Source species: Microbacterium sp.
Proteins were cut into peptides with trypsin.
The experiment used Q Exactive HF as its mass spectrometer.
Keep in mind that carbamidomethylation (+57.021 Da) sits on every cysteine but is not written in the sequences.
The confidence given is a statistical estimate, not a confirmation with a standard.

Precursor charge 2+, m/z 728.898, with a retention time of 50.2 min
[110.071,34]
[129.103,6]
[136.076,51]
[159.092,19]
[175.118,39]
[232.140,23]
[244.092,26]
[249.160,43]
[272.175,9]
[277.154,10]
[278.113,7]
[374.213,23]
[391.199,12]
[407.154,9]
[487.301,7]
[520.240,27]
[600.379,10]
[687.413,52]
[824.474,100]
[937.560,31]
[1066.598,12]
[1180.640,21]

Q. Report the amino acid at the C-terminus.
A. Arginine (R).

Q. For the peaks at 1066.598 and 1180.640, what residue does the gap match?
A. Gap of 114.042 observed, consistent with residue mass 114.043 for asparagine (N).

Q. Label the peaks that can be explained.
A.
m/z 175.118: y1
m/z 374.213: y3
m/z 487.301: y4
m/z 600.379: y5
m/z 687.413: y6
m/z 824.474: y7
m/z 937.560: y8
m/z 1066.598: y9
m/z 1180.640: y10
m/z 277.154: b2
m/z 391.199: b3
m/z 520.240: b4
m/z 249.160: a2
m/z 244.092: internal NE
m/z 278.113: internal YN
m/z 407.154: internal YNE
m/z 110.071: immonium H
m/z 136.076: immonium Y

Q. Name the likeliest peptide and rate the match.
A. IYNEIHSLIAQR
ID confidence: secure

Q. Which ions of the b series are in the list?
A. b2, b3 and b4.

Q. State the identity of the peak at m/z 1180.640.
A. m/z 1180.640 is assigned as y10, that is, the last 10 residues (NEIHSLIAQR), charge 1+.